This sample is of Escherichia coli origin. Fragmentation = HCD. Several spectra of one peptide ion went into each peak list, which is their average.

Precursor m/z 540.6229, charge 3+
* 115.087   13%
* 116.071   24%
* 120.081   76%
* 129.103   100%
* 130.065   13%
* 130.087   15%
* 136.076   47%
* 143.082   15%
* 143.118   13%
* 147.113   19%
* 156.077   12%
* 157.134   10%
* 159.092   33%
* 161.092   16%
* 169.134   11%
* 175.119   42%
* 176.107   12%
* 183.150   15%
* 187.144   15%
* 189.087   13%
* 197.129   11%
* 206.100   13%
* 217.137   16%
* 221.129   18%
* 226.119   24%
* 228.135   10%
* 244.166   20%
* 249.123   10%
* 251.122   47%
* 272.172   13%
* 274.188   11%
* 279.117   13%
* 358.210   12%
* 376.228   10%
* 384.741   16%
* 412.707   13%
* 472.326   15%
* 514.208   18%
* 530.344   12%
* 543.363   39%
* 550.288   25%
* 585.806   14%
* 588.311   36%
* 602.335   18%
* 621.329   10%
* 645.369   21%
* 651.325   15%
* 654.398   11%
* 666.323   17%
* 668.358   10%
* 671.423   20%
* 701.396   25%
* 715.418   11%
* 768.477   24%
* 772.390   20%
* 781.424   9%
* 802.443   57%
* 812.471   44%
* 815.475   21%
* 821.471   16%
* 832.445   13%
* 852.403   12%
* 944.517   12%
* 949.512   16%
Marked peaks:
| m/z | ion |
|---|---|
| 120.081 | F immonium |
| 159.092 | W immonium |
| 175.119 | y1 |
| 530.344 | y4 |
| 645.369 | y5 |
| 815.475 | y7 |
| 944.517 | y8 |
Top candidate: KWFDVEGLDNLKR (0.90)
Formula: C74H114N20O21 | Theoretical neutral mass: 1618.8467 Da | Bonds covered: 5 of 12 | Organism: Escherichia coli